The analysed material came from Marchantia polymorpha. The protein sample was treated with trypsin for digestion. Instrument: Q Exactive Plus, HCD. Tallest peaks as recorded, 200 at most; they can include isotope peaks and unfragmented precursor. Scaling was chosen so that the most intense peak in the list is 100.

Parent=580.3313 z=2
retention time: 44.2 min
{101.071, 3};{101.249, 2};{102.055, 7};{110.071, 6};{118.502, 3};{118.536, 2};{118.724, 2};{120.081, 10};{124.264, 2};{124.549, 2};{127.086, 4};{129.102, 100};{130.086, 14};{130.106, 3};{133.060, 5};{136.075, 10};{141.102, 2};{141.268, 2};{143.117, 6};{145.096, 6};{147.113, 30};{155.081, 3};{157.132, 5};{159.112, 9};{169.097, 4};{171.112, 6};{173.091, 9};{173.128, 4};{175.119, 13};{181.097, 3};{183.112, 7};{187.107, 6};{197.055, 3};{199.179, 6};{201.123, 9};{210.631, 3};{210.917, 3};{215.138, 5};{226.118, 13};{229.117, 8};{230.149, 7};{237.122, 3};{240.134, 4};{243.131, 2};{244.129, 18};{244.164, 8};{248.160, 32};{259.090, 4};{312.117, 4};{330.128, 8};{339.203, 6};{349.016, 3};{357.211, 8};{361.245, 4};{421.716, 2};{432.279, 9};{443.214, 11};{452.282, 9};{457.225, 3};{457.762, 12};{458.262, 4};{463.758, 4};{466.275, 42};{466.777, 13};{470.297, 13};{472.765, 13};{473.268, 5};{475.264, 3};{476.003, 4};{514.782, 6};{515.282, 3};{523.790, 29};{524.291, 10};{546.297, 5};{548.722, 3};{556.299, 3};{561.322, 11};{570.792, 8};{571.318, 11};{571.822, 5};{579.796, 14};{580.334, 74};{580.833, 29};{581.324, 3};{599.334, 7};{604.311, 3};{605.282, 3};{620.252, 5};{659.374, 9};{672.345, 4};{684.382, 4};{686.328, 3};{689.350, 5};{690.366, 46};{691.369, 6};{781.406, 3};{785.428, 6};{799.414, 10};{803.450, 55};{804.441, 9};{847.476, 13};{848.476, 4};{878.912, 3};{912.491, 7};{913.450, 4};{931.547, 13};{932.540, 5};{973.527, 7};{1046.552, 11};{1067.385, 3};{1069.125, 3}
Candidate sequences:
1) LDKLEEAITK (prob. 99%)
Modified residues: none | Theoretical neutral mass: 1158.6496 Da | Intensity explained: 69% | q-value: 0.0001 | Residues the ladder does not order: none
Annotation: 102.055 is Imm-E, 129.102 is y1-H2O, 130.086 is y1-NH3, 130.106 is y1-H2O iso1, 147.113 is y1, 201.123 is a2, 215.138 is internal IT, 229.117 is b2, 230.149 is y2-H2O, 243.131 is internal LE, 244.129 is internal DK, 248.160 is y2, 259.090 is internal EE, 312.117 is internal EEA-H2O, 330.128 is internal EEA, 339.203 is b3-H2O, 357.211 is b3, 361.245 is y3, 432.279 is y4, 443.214 is internal LEEA, 452.282 is b4-H2O, 457.762 is y8-NH3++, 458.262 is y8-NH3++ iso1, 466.275 is y8++, 466.777 is y8++ iso1, 470.297 is b4, 514.782 is y9-H2O++, 515.282 is y9-H2O++ iso1, 523.790 is y9++, 524.291 is y9++ iso1, 561.322 is y5, 571.318 is p-H2O++, 571.822 is p-H2O++ iso1, 580.334 is p++, 580.833 is p++ iso1, 599.334 is b5, 672.345 is y6-H2O, 690.366 is y6, 691.369 is y6 iso1, 781.406 is b7-H2O, 785.428 is y7-H2O, 799.414 is b7, 803.450 is y7, 912.491 is b8, 931.547 is y8, 1046.552 is y9